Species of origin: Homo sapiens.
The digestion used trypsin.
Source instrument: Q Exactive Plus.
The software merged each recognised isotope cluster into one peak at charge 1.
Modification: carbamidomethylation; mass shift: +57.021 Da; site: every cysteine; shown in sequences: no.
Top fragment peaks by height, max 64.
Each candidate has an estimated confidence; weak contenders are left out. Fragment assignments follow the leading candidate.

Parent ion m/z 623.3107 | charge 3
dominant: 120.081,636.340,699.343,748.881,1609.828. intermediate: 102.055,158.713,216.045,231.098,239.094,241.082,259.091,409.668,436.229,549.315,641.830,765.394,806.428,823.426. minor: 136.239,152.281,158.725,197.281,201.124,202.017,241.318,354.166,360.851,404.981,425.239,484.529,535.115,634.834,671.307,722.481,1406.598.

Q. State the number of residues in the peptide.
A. 15 residues in total.

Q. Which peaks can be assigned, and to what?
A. 1609.83 = y13, 748.88 = y12++, 699.34 = y11++, 120.08 = F immonium, 636.34 = y5, 436.23 = y3, 549.32 = y4, 259.09 = b2, 765.39 = y6, 241.08 = b2-H2O, 641.83 = y10++, 823.43 = b7-H2O, 102.06 = a1, 231.10 = a2, 354.17 = b3-H2O, 201.12 = internal SL

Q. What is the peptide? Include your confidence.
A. EELVDRVFDESLNFR
Match probability: 0.99
Other contenders: none

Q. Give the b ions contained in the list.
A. b2.